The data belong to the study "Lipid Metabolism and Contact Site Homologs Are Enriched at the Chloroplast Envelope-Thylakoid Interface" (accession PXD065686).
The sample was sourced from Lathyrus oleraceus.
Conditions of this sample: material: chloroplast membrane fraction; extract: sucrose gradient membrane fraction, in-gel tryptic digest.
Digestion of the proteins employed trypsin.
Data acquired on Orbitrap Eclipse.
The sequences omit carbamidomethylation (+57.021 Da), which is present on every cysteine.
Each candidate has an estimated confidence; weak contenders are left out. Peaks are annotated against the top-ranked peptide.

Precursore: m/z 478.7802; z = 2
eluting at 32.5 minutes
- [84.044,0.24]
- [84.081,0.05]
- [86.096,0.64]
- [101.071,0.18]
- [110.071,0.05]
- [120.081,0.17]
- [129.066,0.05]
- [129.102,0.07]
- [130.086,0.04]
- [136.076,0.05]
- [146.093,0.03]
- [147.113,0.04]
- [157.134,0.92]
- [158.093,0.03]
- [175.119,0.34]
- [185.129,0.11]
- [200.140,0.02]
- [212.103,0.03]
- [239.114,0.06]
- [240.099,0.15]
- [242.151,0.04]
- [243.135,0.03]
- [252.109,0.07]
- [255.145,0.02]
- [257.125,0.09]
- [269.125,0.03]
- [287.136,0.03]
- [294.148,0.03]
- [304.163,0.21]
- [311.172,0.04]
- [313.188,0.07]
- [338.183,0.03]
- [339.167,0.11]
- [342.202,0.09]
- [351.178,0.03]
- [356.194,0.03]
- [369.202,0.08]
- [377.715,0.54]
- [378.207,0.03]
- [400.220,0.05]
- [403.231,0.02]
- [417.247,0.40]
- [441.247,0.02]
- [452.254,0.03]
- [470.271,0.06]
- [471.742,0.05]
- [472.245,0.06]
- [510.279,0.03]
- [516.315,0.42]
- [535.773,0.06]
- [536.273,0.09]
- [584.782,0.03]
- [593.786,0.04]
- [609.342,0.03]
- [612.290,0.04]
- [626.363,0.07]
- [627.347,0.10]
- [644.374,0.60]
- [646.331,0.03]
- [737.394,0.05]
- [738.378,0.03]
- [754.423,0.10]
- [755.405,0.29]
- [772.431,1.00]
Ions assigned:
ion	m/z
y1	175.119
y2	304.163
y3	417.247
y4	516.315
y5	644.374
y6	772.431
b2	185.129
b3	313.188
b4	441.247
y1-NH3	158.093
y2-NH3	287.136
y3-NH3	400.220
y5-H2O	626.363
y5-NH3	627.347
y6-H2O	754.423
y6-NH3	755.405
y6-H2O^2+	377.715
y6-NH3^2+	378.207
a2	157.134
precursor-NH3^2+	470.271
int IQ	242.151
int LE	243.135
int QQ	257.125
int VLE	342.202
int QQV	356.194
E-H2O immonium	84.044
L/I immonium	86.096
Q immonium	101.071
Likeliest peptide: AIQQVLER (99%)
Monoisotopic mass: 955.5451 Da; Precursor error: +0.8 ppm; Explained intensity: 78%; Backbone bonds with an ion: 6 of 7; Protein match: S1 motif domain-containing protein (KIW84_052914, A0A9D4WRB1); Location: 384-391; Taxon: Pisum sativum; Neutral mass: 955.546 Da; Stretches of unproven order: A1-I2